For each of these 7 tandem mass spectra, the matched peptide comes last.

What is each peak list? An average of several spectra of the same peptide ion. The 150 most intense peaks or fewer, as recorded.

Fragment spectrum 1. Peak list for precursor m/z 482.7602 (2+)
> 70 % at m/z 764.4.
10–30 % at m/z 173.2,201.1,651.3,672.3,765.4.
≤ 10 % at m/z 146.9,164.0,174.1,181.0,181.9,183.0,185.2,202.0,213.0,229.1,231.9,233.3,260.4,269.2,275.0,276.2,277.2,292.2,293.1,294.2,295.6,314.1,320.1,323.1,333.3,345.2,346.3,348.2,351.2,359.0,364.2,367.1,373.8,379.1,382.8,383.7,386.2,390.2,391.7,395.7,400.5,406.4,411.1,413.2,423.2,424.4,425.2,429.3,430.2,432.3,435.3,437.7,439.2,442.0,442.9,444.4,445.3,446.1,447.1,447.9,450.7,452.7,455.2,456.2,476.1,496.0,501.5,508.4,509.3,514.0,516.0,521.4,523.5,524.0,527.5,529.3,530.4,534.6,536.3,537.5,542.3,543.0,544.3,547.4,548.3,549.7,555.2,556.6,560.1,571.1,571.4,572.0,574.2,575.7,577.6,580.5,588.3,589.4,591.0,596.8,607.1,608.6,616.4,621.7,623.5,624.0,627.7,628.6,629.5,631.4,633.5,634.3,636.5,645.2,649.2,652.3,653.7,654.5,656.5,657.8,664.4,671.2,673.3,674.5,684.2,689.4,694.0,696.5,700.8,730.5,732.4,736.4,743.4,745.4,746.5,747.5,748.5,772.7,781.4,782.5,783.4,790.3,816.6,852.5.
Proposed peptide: TVLDLM[+15.9949]TR
Probability correct: 0.99
Annotated peaks: a(2) (173.2), b(2) (201.1), y(2) (276.2), b(3) (314.1), y(6)++ (382.8), y(3) (423.2), y(3) 13C (424.4), b(4) (429.3), y(4) (536.3), y(5) (651.3), y(5) 13C (652.3), b(6)-H2O (671.2), b(6)-NH3 (672.3), b(6)-NH3 13C (673.3), y(6)-H2O (746.5), y(6) (764.4), y(6) 13C (765.4)

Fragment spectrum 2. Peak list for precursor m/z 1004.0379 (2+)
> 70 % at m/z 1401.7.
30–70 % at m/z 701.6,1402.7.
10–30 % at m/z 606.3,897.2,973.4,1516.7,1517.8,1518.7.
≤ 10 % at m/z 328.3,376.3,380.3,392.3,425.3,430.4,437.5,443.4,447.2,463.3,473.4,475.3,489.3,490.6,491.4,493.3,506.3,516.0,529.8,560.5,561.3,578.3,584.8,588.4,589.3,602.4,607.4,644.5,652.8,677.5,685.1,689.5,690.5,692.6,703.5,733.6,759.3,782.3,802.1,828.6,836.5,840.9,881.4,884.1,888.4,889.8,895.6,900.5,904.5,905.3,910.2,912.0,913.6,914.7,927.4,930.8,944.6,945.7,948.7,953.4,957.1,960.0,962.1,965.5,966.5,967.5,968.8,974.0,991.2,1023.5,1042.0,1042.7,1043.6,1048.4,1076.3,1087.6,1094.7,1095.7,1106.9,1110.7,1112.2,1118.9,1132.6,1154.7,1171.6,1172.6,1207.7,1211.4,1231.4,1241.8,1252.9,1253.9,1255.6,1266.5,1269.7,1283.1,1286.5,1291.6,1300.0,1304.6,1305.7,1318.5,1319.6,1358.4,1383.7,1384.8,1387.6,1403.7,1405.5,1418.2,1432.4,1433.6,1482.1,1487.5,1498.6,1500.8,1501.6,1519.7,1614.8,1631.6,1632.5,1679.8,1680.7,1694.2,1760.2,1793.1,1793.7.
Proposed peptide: TLLYDPPIEEFSILQTK
Probability correct: 0.99
Annotated peaks: b(3) (328.3), y(3) (376.3), a(4) (463.3), y(4) (489.3), b(5)-H2O (588.4), b(5)-H2O 13C (589.3), b(5) (606.3), b(5) 13C (607.4), y(6) (689.5), y(6) 13C (690.5), y(12)++ (701.6), y(7) (836.5), y(15)++ (897.2), b(8) (913.6), b(8) 13C (914.7), y(8) (965.5), y(8) 13C (966.5), y(9) (1094.7), y(9) 13C (1095.7), b(10) (1171.6), b(10) 13C (1172.6), y(11) (1304.6), y(11) 13C (1305.7), b(11) (1318.5), b(11) 13C (1319.6), y(12)-H2O (1383.7), y(12)-H2O 13C (1384.8), y(12) (1401.7), y(12) 13C (1402.7), b(13)-H2O (1500.8), y(13) (1516.7), y(13) 13C (1517.8), y(14) (1679.8), y(14) 13C (1680.7)

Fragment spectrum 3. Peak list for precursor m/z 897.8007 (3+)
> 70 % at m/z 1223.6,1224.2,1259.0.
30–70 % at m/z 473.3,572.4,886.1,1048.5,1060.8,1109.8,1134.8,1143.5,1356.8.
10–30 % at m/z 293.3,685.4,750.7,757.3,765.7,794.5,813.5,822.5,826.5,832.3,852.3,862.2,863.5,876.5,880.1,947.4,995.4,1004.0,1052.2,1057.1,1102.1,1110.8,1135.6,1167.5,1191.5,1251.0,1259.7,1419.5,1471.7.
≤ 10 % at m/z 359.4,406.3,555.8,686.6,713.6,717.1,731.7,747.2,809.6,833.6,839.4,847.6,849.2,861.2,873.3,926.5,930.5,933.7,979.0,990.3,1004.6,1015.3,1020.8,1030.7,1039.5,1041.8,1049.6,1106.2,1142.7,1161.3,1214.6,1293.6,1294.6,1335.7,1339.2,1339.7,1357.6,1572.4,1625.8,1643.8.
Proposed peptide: YELPPLLNTSDIDTATDFLVNIAR
Probability correct: 0.99
Annotated peaks: b(2) (293.3), y(3) (359.4), b(3) (406.3), y(4) (473.3), y(5) (572.4), y(6) (685.4), y(6) 13C (686.6), b(6) (713.6), b(15)-H2O++ (813.5), b(15)++ (822.5), b(7) (826.5), y(7) (832.3), b(16)++ (873.3), y(16)++ (876.5), b(17)++ or y(8)-NH3 (930.5), y(17)++ (933.7), y(8) (947.4), y(18)++ (990.3), b(18)++ (1004.0), y(9)-H2O (1030.7), b(9) (1041.8), y(9) (1048.5), y(9) 13C (1049.6), b(19)++ (1060.8), b(20)++ (1109.8), y(21)-H2O++ (1134.8), y(21)++ (1143.5), b(21)++ (1167.5), b(22)-H2O++ (1214.6), b(22)++ (1223.6), b(23)++ (1259.0), y(12) (1335.7), b(12)-NH3 (1339.7), b(12) (1356.8), b(13) (1471.7), b(15)-H2O (1625.8), b(15) (1643.8)

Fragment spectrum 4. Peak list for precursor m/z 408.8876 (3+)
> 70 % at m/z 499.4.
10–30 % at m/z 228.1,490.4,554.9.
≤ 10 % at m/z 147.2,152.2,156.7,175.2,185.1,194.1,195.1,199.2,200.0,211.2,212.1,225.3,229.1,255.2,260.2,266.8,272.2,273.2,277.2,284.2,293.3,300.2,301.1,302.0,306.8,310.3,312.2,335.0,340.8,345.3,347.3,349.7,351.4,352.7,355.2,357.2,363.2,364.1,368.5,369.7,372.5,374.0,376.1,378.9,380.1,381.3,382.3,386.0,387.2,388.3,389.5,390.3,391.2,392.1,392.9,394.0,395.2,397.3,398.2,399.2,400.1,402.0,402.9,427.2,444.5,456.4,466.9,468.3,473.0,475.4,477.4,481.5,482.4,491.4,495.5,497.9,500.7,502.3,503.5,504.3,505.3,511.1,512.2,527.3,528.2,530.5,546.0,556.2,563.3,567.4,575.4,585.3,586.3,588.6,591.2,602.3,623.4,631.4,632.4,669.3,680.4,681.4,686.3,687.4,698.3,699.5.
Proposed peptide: VQWIIGTDHR
Probability correct: 0.99
Annotated peaks: y(2)++ (156.7), b(2)-NH3 (211.2), b(2) (228.1), y(5)++ (293.3), y(2) (312.2), y(7)-H2O++ or b(3)-NH3 (397.3), y(8)-H2O++ (490.4), y(8)++ (499.4), b(4) (527.3), b(4) 13C (528.2), y(9)++ (563.3), y(5) (585.3), y(5) 13C (586.3), y(6) (698.3)

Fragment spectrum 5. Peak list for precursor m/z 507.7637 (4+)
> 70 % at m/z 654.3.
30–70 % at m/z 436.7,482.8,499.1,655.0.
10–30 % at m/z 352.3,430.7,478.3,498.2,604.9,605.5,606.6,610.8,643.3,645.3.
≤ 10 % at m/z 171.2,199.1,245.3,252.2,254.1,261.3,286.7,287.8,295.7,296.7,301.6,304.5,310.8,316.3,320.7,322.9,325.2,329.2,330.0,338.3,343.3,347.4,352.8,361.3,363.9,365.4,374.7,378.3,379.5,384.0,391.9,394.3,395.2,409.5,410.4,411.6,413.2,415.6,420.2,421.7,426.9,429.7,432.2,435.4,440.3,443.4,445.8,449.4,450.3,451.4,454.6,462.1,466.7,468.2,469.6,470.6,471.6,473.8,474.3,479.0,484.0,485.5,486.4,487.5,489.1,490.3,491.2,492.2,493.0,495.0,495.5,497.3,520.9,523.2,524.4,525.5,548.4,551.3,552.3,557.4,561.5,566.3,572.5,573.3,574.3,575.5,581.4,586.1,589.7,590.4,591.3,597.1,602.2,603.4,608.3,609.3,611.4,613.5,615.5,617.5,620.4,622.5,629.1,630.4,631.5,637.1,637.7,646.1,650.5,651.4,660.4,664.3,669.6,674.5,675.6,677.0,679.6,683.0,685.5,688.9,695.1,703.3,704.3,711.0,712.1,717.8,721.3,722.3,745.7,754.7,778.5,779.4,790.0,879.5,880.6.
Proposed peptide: TPGGHASIPPPHTNIGLM[+15.9949]SK
Probability correct: 0.99
Annotated peaks: b(2) (199.1), b(8)++ (361.3), y(12)+++ (436.7), b(5) (450.3), y(5) (551.3), y(5) 13C (552.3), b(7) (608.3), b(7) 13C (609.3), y(18)+++ (610.8), y(19)+++ (643.3), y(12)-H2O++ (645.3), y(12)++ (654.3), b(8) (721.3), b(8) 13C (722.3)

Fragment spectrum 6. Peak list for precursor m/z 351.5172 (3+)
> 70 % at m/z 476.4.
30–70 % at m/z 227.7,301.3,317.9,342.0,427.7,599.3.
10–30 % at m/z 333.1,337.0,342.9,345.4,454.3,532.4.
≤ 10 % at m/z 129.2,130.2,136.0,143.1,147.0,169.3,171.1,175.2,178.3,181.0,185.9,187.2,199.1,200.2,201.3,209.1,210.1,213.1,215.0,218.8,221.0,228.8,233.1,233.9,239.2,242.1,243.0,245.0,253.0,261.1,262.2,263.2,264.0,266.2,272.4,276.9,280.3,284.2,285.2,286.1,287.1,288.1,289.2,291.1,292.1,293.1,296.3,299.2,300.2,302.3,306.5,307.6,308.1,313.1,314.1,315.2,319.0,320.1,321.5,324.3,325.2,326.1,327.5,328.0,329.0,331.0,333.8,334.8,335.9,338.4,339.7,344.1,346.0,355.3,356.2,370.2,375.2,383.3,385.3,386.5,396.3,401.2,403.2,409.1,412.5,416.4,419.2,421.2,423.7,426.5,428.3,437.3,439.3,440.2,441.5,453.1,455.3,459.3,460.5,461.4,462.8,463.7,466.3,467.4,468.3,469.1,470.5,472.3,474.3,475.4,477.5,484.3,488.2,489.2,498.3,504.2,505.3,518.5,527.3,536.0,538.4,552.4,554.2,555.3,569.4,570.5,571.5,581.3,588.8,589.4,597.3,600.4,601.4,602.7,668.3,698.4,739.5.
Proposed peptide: TPDAVDVAHK
Probability correct: 0.99
Annotated peaks: b(2) (199.1), y(4)++ (227.7), y(2) (284.2), y(5)++ (285.2), y(9)+++ (317.9), y(3) (355.3), y(3) 13C (356.2), b(4) or b(8)++ (385.3), y(8)++ (427.7), y(9)++ (476.4), b(5) (484.3), y(5) (569.4), y(5) 13C (570.5), b(6) (599.3), b(6) 13C (600.4)

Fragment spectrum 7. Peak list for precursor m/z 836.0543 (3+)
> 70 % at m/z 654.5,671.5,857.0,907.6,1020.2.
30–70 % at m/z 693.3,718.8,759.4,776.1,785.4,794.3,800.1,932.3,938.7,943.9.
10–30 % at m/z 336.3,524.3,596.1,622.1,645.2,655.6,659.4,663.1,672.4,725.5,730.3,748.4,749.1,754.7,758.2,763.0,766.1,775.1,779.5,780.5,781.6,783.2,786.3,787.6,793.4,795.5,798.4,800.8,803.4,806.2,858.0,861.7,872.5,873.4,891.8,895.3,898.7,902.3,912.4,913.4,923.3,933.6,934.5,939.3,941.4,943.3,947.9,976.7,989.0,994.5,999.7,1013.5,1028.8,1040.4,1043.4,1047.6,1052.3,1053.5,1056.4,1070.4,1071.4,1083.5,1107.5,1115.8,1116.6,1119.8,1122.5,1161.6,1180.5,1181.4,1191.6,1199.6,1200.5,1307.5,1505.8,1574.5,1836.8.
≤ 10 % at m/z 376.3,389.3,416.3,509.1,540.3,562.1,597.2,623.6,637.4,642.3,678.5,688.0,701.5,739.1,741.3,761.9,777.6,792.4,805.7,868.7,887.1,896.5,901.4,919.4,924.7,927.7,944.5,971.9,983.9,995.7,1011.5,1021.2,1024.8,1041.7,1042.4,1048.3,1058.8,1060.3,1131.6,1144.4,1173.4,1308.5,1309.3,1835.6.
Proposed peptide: YVMDLATFEEPYDFNPGQIEK
Probability correct: 0.99
Annotated peaks: y(3) (389.3), b(4) (509.1), y(11)++ (654.5), y(6) (671.5), y(6) 13C (672.4), b(6) (693.3), y(12)++ (718.8), b(12)++ (730.3), y(7) (785.4), y(7) 13C (786.3), b(7) (794.3), y(14)++ (857.0), y(15)++ (907.6), y(8) (932.3), b(8) (941.4), y(17)++ (999.7), y(9) (1047.6), b(9) (1070.4), y(19)++ (1122.5), b(20)++ (1180.5), b(10) (1199.6), b(10) 13C (1200.5), y(11) (1307.5), y(11) 13C (1308.5), b(13) (1574.5), b(15) (1835.6)

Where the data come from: The sample was obtained from Schizosaccharomyces pombe. Dissociation method: CID. The fragment scans are low resolution (about ±0.5 m/z).